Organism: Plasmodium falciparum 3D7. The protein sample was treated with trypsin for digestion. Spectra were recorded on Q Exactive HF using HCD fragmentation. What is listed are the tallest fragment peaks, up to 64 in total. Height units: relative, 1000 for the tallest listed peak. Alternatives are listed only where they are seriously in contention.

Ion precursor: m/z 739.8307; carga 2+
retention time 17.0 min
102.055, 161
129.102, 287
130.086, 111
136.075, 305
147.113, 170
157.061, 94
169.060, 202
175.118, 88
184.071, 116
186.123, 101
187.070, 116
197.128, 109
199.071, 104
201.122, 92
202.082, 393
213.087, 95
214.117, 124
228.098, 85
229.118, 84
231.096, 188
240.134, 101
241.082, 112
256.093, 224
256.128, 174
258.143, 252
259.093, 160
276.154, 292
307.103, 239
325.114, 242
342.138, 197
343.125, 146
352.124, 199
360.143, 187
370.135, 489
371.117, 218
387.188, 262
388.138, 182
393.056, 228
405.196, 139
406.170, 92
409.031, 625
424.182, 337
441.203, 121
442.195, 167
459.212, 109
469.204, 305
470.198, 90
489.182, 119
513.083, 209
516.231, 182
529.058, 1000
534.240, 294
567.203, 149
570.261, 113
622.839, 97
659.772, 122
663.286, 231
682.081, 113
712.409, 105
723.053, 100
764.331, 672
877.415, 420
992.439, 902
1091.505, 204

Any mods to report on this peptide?
No.

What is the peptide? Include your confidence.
{"EGSNVDITEEEEK": "near certain, 99%"}

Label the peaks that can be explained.
147.113 (y1); 276.154 (y2); 405.196 (y3); 534.240 (y4); 663.286 (y5); 764.331 (y6); 877.415 (y7); 992.439 (y8); 1091.505 (y9); 187.070 (b2); 129.102 (y1-H2O); 130.086 (y1-NH3); 258.143 (y2-H2O); 387.188 (y3-H2O); 516.231 (y4-H2O); 169.060 (b2-H2O); 256.093 (b3-H2O); 370.135 (b4-H2O); 371.117 (b4-NH3); 469.204 (b5-H2O); 102.055 (a1); 184.071 (SN-H2O internal); 186.123 (NV-CO internal); 201.122 (DI-CO internal); 202.082 (SN internal); 213.087 (TE-H2O internal); 214.117 (NV internal); 229.118 (DI internal); 231.096 (TE internal); 241.082 (EE-H2O internal); 259.093 (EE internal); 489.182 (TEEE internal)

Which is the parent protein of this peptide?
Plasmodium RESA N-terminal domain-containing protein (PF3D7_0401800, Q8I207), residues 300 to 312.